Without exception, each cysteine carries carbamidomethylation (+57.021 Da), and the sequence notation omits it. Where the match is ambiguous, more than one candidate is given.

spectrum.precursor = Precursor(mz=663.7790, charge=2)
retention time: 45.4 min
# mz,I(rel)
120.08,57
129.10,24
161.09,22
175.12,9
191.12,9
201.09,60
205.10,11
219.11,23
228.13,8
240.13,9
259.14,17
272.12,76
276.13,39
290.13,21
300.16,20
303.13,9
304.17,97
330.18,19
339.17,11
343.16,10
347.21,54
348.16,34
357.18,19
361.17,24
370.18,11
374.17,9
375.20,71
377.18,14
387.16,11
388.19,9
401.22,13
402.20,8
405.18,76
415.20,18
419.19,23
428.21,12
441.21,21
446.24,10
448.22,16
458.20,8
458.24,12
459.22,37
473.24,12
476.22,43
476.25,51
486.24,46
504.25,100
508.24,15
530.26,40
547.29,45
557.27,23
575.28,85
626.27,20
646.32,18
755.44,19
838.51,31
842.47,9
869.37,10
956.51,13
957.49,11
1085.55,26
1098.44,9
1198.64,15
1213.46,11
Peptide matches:
1) IDDNGWGCAYR | 90%
Modified residues: only the fixed ones | Backbone bonds with an ion: 5 of 10 | Protein's organism: Homo sapiens | Stretches of unproven order: D3-N4, G5-W6, G7-Y10
Ion assignments: 626.27 y5, 1213.46 y10, 869.37 y7, 175.12 y1, 1098.44 y9

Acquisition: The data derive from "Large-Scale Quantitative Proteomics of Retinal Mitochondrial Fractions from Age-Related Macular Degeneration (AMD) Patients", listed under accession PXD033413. The sample material stems from Homo sapiens. Experimental condition: material: retinal pigment epithelium, organelle-enriched fraction; clinical group: no AMD (Minnesota Grading System stage 1). Proteolysis was carried out with trypsin. Note that the instrument was Orbitrap Fusion Lumos.